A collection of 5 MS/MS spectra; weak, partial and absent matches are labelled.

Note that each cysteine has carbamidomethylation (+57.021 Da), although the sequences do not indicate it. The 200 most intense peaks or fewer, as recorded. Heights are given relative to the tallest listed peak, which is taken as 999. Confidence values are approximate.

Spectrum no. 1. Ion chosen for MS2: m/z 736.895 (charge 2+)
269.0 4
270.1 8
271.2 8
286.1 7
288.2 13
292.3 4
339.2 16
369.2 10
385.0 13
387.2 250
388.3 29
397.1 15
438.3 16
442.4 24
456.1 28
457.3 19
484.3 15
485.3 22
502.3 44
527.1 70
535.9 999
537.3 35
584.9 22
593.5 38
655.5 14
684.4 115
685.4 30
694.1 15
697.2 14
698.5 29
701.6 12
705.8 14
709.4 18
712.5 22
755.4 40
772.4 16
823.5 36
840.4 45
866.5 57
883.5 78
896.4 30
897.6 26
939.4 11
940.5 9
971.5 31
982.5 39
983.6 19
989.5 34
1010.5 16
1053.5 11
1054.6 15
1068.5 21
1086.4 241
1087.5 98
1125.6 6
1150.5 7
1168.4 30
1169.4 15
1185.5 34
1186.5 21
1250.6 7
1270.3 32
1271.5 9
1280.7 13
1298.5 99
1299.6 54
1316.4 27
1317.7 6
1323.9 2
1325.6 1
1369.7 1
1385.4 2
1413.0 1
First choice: STVDAVQGGRDVLR
Probability: 0.99
Share of listed intensity explained: 68%
Backbone bonds with an ion: 4 of 13
Measured neutral mass: 1471.775 Da
Peak annotations: {"535.9": "y10(2+)", "387.2": "y3", "1086.4": "b11", "684.4": "y13-18(2+) or b7-17", "1298.5": "b13", "1087.5": "b11+i", "883.5": "y8-17", "1299.6": "b13+i", "502.3": "y4", "755.4": "y7-17", "982.5": "y9-17", "971.5": "b10", "388.3": "y3+i", "456.1": "b5-18", "485.3": "y4-17", "1068.5": "b11-18", "983.6": "y9-17+i"}

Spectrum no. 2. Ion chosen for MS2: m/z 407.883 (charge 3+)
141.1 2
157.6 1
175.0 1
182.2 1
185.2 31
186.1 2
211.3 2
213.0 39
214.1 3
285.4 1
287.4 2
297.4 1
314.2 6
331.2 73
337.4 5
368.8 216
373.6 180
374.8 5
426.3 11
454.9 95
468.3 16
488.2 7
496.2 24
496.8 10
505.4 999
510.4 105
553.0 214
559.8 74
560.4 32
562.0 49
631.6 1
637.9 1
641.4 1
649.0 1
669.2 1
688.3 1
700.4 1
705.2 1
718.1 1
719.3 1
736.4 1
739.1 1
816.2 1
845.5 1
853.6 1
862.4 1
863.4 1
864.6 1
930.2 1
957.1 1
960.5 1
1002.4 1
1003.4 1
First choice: VLTGDYGQGRR
Probability: 0.99
Share of listed intensity explained: 78%
Backbone bonds with an ion: 5 of 10
Measured neutral mass: 1220.627 Da
Peak annotations: {"505.4": "y9(2+)", "368.8": "y6(2+)", "553.0": "y10-18(2+)", "454.9": "y8(2+)", "331.2": "y2", "562.0": "y10(2+)", "213.0": "b2", "185.2": "a2", "496.2": "y9-18(2+)"}

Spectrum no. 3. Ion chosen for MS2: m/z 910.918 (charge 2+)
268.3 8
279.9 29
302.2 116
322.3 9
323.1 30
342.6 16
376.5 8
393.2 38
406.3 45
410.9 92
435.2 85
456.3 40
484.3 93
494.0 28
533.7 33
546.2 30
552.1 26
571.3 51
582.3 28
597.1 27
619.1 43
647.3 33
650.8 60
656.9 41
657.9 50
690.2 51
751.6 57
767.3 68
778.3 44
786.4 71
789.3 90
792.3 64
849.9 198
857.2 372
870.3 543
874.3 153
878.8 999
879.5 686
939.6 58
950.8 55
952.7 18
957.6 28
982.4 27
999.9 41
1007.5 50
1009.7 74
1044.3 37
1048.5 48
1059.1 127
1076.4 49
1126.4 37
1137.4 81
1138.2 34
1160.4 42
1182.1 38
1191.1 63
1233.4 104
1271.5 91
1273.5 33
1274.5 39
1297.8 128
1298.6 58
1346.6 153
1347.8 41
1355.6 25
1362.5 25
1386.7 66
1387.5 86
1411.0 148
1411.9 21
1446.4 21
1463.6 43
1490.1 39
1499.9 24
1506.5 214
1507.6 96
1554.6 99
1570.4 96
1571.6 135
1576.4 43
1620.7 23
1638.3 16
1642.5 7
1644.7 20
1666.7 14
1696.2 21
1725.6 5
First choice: HLCLCQACTEILM[Oxidation]R
Probability: 0.90
Share of listed intensity explained: 10%
Backbone bonds with an ion: 8 of 13
Measured neutral mass: 1819.821 Da
Peak annotations: {"1297.8": "y10", "1570.4": "y12", "410.9": "b3", "435.2": "y3", "1137.4": "y9", "1386.7": "b11", "778.3": "y6", "393.2": "b3-18", "1126.4": "b9-18", "1273.5": "b10", "1499.9": "b12"}

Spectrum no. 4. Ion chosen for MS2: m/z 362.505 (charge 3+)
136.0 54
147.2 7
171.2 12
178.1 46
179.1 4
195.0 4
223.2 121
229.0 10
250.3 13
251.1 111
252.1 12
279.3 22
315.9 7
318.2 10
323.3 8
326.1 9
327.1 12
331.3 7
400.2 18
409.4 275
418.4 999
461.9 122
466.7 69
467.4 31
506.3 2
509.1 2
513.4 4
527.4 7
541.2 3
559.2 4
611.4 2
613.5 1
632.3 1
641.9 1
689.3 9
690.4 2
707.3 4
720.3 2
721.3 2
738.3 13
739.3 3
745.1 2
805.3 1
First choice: YSPPNADGHK
Probability: 0.90
Share of listed intensity explained: 81%
Backbone bonds with an ion: 2 of 9
Measured neutral mass: 1084.493 Da
Peak annotations: {"418.4": "y8(2+)", "409.4": "y8-18(2+)", "461.9": "y9(2+)", "223.2": "a2 or b4(2+)", "251.1": "b2", "279.3": "y8(3+)"}

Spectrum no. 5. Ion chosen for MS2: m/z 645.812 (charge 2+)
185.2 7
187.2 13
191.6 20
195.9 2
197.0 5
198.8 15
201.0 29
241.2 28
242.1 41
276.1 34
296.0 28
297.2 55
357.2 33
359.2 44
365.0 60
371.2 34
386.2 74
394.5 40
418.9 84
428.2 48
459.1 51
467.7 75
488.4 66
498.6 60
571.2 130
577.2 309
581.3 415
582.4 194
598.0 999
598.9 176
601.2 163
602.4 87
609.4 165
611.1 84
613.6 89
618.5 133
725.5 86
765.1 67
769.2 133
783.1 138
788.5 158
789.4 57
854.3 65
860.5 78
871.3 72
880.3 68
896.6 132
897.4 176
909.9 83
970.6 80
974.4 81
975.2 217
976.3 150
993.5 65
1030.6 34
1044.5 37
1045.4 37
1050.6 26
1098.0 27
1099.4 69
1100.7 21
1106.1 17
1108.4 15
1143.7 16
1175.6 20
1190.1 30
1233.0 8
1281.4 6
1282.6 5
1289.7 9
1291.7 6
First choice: not identified
Measured neutral mass: 1289.609 Da

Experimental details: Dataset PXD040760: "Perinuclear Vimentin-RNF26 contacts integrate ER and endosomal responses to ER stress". Organism of origin: Homo sapiens. GST pull-down with RNF26 cytoplasmic tail or GST alone; silver-stained SDS-PAGE bands excised, reduced with DTT, alkylated with iodoacetamide, in-gel trypsin digested; LC-MS/MS on LTQ FT Ultra. Proteins were subjected to digestion with trypsin. Instrument: LTQ FT Ultra, CID. Expect fragment mass errors of up to 0.5 m/z.